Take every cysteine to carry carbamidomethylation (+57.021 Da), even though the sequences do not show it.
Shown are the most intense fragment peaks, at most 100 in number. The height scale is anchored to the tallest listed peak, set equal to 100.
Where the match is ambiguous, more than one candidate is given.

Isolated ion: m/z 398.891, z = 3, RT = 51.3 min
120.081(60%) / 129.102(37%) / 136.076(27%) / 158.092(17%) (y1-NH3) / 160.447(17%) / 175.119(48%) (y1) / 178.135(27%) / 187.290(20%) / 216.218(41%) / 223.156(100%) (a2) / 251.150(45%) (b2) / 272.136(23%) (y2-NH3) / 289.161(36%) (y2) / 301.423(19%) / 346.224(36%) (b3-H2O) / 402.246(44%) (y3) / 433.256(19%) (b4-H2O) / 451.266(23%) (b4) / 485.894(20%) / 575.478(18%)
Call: HIISINDLNR, 99%
Modified residues: none | Formula: C51H87N17O16 | Calculated mass: 1193.6517 Da | Matched intensity: 58% | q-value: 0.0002 | Observed mass: 1193.651 Da

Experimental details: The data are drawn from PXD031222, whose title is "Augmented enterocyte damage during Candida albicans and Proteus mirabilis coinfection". Species in the dataset: Candida albicans and Proteus mirabilis HI4320. The sample: strain: HI4320; medium: KBM cell culture medium; treatment: none (unconditioned medium); time: 5 h. Protease used: trypsin. Instrument for these spectra: Q Exactive HF.